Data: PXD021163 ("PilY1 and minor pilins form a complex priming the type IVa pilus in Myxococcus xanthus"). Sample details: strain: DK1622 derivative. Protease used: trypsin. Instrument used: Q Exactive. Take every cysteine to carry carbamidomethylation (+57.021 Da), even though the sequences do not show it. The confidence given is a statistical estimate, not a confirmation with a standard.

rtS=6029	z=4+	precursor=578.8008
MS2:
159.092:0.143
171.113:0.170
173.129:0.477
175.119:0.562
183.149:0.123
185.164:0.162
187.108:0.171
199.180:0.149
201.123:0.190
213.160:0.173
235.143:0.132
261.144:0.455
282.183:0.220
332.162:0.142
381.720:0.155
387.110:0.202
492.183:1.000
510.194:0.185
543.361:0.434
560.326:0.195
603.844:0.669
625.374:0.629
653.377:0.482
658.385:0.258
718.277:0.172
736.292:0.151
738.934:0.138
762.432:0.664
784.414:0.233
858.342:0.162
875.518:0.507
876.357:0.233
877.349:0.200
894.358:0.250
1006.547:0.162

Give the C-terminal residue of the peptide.
R, that is, arginine.

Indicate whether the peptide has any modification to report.
Nope.

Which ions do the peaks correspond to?
internal-GI (171.113); internal-SL-CO (173.129); y1+ (175.119); internal-IV-CO (185.164); internal-VS (187.108); internal-SL (201.123); internal-IV (213.160); internal-SLM (332.162); y6++ (381.720); b5-H2O+ (492.183); b5+ (510.194); y9++ (560.326); y10++ (603.844); y5+ (625.374); y11++ (653.377); b7-H2O+ (718.277); b7+ (736.292); y6+ (762.432); y7+ (875.518); b9-H2O+ (876.357); b9+ (894.358); y8+ (1006.547)

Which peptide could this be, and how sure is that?
EAGHDPETGIVSLMLHTLVHR
How sure: 0.99

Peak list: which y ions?
y1, y5, y6, y7, y8, y9, y10 and y11.

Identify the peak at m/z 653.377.
Assignment for m/z 653.377: y11++, i.e. the last 11 residues (VSLMLHTLVHR), charge 2+.

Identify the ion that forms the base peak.
The peak at m/z 492.183 is assigned to b5-H2O+, which represents the first 5 residues (EAGHD), charge 1+ after loss of water.

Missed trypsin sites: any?
It has none.